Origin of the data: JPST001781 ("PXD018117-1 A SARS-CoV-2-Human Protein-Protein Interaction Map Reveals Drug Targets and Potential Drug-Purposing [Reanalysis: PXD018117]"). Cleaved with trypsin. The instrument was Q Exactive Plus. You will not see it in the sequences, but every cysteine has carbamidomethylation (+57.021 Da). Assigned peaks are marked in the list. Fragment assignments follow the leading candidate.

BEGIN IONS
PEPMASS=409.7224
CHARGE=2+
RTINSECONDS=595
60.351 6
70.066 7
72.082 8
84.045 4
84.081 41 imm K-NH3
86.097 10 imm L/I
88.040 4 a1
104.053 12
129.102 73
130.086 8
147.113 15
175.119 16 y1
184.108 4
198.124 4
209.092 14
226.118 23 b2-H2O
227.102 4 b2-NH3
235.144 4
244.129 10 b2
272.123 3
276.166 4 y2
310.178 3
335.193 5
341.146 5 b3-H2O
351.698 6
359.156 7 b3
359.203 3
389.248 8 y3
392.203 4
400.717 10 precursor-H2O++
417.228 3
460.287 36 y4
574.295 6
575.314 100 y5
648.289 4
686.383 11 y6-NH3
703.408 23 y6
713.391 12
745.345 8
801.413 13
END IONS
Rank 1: DKDALTR
Chance of being right: 99%
Modifications: none
Error: +1.1 ppm
Matched intensity: 58%
Backbone bonds with an ion: 6 of 6
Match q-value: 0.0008